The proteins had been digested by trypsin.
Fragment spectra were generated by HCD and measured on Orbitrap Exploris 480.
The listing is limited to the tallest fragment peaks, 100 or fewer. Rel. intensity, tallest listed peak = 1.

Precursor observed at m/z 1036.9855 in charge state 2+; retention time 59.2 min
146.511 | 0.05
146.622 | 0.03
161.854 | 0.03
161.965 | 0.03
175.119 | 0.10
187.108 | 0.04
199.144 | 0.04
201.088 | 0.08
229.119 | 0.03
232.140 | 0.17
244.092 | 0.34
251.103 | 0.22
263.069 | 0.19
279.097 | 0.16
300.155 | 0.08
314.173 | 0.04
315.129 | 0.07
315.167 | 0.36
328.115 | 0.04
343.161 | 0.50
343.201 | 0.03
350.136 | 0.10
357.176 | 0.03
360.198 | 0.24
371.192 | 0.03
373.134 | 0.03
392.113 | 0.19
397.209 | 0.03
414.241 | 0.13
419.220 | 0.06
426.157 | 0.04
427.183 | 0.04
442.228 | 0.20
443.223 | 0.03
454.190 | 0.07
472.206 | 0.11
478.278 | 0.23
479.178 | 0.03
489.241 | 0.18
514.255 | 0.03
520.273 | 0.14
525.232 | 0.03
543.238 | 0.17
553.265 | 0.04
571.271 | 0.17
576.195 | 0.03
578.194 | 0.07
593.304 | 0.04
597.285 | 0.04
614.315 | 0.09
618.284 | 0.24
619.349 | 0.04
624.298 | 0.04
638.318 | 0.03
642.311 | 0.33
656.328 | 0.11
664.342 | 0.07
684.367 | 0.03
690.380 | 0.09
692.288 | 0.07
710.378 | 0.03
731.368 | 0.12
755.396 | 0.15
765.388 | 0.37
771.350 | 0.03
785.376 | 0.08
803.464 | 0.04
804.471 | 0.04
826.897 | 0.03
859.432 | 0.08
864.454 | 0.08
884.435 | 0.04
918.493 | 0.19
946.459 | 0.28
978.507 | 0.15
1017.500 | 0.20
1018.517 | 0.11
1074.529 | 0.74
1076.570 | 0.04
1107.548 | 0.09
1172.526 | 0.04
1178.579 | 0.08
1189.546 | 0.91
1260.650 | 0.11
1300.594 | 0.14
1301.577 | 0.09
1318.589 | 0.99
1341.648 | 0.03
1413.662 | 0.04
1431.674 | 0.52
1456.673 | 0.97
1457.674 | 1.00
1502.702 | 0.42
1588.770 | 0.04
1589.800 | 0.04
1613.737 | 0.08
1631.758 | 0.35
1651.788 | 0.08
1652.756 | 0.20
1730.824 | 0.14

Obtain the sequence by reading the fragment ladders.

With a charge of 2+, the precursor at m/z 1036.9855 amounts to 2071.956 Da as a neutral molecule.

Series: y; read from: C-terminus; start: water plus a proton (19.018):
y1 175.119: +156.101 = R
y2 232.140: +57.021 = G
y ion 360.198: +128.058 = a mass that would fit Q, or A + G
y ion 489.241: +129.043 = E
y ion 618.284: +129.043 = E
y ion 731.368: +113.084 = L/I
y ion 859.432: +128.064 = Q
y ion 946.459: +87.027 = S
y ion 1017.500: +71.041 = A
y ion 1074.529: +57.029 = G
y ion 1189.546: +115.017 = maybe D
y ion 1318.589: +129.043 = E
y ion 1431.674: +113.085 = L/I
y ion 1502.702: +71.028 = A
y ion 1631.758: +129.056 = E
y ion 1730.824: +99.066 = V
What remains between the final y ion and the whole peptide (MH+)? 342.14 = a gap, left open

Beginning at a proton (1.007), read the b ions from the N-terminus:
b ion 244.092: +243.085 = a mass that would fit D + Q, or E + N, or G + W
b ion 343.161: +99.069 = V
b ion 442.228: +99.067 = V
b ion 571.271: +129.043 = E
b ion 642.311: +71.040 = A
b ion 755.396: +113.085 = L/I
b ion 884.435: +129.039 = E

Result: <gap 243.085>VVEALE<gap 115.017>GASQLEE<gap 128.058>GR, incomplete where a mass is shown. Read L as L or I.

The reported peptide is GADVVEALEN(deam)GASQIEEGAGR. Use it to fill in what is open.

243.085 Da is GAD, whose residues add up to 243.086.
115.017 Da is N(deam), whose residues add up to 115.027.
128.058 Da is GA, whose residues add up to 128.059.
Whole peptide: calculated 2071.966 Da, measured 2071.956.

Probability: 0.99
Peak labels:
175.12: y1+
232.14: y2+
360.20: y4+
489.24: y5+
618.28: y6+
731.37: y7+
859.43: y8+
946.46: y9+
1017.50: y10+
1074.53: y11+
1189.55: y12+
1318.59: y13+
1431.67: y14+
1502.70: y15+
1631.76: y16+
1730.82: y17+
244.09: b3+
343.16: b4+
442.23: b5+
571.27: b6+
642.31: b7+
755.40: b8+
884.44: b9+
1172.53: y12-NH3+
1300.59: y13-H2O+
1301.58: y13-NH3+
1413.66: y14-H2O+
1613.74: y16-H2O+
553.27: b6-H2O+
624.30: b7-H2O+
315.17: a4+
614.32: a7+
199.14: internal VV
201.09: internal EA
229.12: internal VE
300.16: internal VEA
314.17: internal DVV
315.13: internal EGAG
371.19: internal QIE
373.13: internal EN(deam)GA